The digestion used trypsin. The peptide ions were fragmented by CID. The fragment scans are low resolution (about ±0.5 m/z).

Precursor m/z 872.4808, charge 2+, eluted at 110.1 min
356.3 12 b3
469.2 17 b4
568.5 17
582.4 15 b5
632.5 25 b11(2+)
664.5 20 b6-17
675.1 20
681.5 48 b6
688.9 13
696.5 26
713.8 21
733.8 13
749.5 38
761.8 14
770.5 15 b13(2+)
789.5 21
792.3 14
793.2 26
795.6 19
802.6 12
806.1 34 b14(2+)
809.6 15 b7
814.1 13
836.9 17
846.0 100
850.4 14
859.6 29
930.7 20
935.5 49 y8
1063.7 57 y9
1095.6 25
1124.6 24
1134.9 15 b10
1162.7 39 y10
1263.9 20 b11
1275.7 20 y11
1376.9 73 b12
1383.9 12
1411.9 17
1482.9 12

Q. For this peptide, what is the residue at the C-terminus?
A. Aspartate [D].

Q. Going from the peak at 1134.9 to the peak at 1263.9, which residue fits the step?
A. The observed gap, 129.0, agrees with the residue mass of glutamate (E), 129.0.

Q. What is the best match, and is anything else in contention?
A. {"INQIIVKPLDEIYAD": "very high"}